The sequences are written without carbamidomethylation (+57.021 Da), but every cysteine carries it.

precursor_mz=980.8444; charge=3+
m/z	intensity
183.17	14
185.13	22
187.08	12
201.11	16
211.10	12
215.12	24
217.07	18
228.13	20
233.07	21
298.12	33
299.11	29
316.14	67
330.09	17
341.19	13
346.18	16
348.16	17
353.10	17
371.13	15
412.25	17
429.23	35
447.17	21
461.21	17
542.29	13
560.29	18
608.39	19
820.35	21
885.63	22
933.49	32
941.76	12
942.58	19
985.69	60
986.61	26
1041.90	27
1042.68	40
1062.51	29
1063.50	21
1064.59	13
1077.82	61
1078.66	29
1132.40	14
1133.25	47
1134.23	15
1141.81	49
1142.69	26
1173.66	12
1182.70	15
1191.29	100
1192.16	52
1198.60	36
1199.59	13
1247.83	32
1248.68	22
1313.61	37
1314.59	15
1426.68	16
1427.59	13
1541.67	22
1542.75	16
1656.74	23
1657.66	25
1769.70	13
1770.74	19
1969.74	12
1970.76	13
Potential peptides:
- VDTMIVQAISLLDDLDK[+8.0142]ELNNYIMR[+10.0083] - 99%
Mods: a heavy SILAC label on K17 and a heavy SILAC label on R25
Elemental formula: C115[13C]12H212N26[15N]6O42S2
Calculated mass: 2939.5103 Da
Intensity explained: 59%
Cleavages seen: 18 of 24
Protein match: Nucleolar protein 58 (NOP58, Q9Y2X3)
Residues: 158-182
Species: Homo sapiens
Precursor neutral mass: 2939.511 Da
Ion assignments:
185.13: y1
187.08: a2
215.12: b2
298.12: y2-H2O or b3-H2O
316.14: y2 or b3
412.25: y3-NH3
429.23: y3
447.17: b4
542.29: b5-H2O
560.29: b5
820.35: y6
885.63: y14^2+
933.49: y7
985.69: y16^2+
1041.90: y17^2+
1062.51: y8
1063.50: y8 iso1
1077.82: y18^2+
1141.81: y19^2+
1191.29: y20^2+
1198.60: y9
1199.59: y9 iso1
1247.83: y21^2+
1313.61: y10
1314.59: y10 iso1
1426.68: y11
1427.59: y11 iso1
1541.67: y12
1542.75: y12 iso1
1656.74: y13
1657.66: y13 iso1

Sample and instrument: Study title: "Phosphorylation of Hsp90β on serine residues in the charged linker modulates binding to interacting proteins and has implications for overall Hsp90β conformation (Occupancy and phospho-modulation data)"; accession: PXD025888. This one is from Homo sapiens. The spectra were recorded on Orbitrap Fusion. The fragment scans are low resolution (about ±0.5 m/z).